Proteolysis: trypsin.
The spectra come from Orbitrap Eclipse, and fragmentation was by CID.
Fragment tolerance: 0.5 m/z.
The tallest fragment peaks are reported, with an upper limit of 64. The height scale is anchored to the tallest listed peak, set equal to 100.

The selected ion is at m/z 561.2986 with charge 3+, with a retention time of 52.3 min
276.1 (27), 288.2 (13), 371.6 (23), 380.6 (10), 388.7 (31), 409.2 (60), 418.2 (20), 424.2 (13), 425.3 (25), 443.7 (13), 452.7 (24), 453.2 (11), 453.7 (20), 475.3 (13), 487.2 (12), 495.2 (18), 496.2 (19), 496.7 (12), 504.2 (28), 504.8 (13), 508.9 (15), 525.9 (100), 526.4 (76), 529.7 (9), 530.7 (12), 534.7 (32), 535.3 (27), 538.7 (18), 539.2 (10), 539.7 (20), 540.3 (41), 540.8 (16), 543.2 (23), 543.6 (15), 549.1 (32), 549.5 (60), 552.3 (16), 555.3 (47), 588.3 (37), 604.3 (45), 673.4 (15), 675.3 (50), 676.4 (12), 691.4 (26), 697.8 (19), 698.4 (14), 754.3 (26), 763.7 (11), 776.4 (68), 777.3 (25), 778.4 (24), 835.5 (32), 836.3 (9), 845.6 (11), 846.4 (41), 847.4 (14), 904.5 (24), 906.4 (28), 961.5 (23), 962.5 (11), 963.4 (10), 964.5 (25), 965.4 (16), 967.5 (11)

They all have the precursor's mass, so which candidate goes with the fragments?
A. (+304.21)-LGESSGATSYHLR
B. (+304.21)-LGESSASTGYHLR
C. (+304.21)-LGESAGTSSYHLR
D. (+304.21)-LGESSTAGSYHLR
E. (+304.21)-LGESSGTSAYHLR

A, i.e. (+304.21)-LGESSGATSYHLR. b and y ions matched in the spectrum: 21 for A, 14 for B, 12 for C, 15 for D and 17 for E.

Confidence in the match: almost certain, 99%
Fragment ions: y2 at 288.2, y6^2 at 388.7, b6-H2O^2 at 409.2, b6^2 or b1 at 418.2, y7^2 at 424.2, y3 at 425.3, y8^2 at 452.7, b2 at 475.3, y9^2 at 496.2, b8^2 at 504.2, y10^2 at 540.3, parent-H2O^3 at 555.3, y4 at 588.3, y11^2 or b3 at 604.3, b4-H2O at 673.4, y5 at 675.3, y5 isotope at 676.4, b4 at 691.4, b11^2 at 697.8, b12^2 at 754.3, y6 at 776.4, y6 isotope at 777.3, b6 at 835.5, b6 isotope at 836.3, y8 at 904.5, b7 at 906.4